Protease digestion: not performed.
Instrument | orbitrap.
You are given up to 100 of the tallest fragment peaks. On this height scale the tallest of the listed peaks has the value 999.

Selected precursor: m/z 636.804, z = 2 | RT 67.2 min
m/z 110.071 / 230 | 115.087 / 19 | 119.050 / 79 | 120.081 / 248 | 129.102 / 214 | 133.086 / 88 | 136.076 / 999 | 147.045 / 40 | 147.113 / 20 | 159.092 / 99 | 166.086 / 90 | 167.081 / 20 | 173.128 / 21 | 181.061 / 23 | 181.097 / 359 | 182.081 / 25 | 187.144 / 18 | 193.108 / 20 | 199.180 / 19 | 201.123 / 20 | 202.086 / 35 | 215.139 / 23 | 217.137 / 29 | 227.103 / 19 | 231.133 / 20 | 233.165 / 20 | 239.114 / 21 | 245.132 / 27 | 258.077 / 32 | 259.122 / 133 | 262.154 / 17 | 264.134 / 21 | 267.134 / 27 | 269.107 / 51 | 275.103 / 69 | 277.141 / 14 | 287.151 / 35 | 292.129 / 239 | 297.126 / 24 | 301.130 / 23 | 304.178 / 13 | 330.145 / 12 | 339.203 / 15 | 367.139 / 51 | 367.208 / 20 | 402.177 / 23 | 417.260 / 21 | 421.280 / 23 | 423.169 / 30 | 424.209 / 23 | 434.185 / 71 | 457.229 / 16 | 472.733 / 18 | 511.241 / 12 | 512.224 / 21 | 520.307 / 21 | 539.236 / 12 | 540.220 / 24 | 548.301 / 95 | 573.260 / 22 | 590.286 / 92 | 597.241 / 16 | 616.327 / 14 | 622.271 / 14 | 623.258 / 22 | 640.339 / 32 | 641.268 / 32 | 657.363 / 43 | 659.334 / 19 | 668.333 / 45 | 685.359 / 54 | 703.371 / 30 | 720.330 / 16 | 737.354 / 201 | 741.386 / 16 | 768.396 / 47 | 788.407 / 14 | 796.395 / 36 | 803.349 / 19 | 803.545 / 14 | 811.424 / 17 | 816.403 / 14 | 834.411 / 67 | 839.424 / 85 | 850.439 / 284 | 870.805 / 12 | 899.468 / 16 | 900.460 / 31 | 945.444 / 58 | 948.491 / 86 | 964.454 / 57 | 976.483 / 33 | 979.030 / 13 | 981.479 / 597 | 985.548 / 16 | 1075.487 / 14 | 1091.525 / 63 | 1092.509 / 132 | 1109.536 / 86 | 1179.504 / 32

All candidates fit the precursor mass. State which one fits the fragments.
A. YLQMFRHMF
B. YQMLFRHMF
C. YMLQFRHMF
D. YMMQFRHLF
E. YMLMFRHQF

Select B (YQMLFRHMF).

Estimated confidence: almost certain
Fragment annotation: 136.076: Imm-Y; 981.479: y7; 850.439: y6; 120.081: Imm-F; 292.129: b2; 110.071: Imm-H; 737.354: y5; 1092.509: y8-NH3; 548.301: internal MLFR; 590.286: y4; 166.086: y1; 948.491: a7; 1109.536: y8; 839.424: b6; 434.185: y3; 275.103: b2-NH3; 964.454: y7-NH3; 269.107: internal HM; 976.483: b7; 423.169: b3; 217.137: internal ML-CO; 245.132: internal ML; 297.126: y2; 573.260: y4-NH3; 417.260: internal LFR; 264.134: a2; 811.424: a6; 720.330: y5-NH3; 304.178: internal FR